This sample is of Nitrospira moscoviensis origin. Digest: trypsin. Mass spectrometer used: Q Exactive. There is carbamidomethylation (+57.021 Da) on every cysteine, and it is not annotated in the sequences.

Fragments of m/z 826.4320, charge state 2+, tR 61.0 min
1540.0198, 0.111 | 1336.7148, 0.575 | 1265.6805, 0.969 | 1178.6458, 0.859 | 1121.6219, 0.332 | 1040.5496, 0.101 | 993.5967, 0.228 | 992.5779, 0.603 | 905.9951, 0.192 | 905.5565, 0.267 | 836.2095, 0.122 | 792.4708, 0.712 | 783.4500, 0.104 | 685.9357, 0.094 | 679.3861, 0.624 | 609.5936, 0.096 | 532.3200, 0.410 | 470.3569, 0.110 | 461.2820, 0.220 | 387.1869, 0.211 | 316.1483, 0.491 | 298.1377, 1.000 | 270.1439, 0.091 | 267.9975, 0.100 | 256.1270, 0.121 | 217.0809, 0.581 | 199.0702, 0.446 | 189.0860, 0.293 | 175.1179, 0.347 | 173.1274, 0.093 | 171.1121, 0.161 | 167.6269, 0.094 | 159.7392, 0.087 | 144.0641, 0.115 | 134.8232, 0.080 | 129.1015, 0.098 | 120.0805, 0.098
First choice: DTVASGESILFAGTKR
Posterior probability: 99%
Mods: none; Chemical formula: C71H118N20O25; Theoretical neutral mass: 1650.8577 Da; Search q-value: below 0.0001; Protein's organism: Nitrospira moscoviensis; Neutral mass: 1650.849 Da; Order not shown by the fragments: D1-T2, G13-K15
Assigned peaks: y(1) at 175.1179, y(4) at 461.2820, y(5) at 532.3200, y(6) at 679.3861, y(7) at 792.4708, y(8) at 905.5565, y(9) at 992.5779, y(10) at 1121.6219, y(11) at 1178.6458, y(12) at 1265.6805, y(13) at 1336.7148, b(2) at 217.0809, b(3) at 316.1483, b(4) at 387.1869, b(2)-H2O at 199.0702, b(3)-H2O at 298.1377, a(2) at 189.0860, VA internal at 171.1121, imm(F) at 120.0805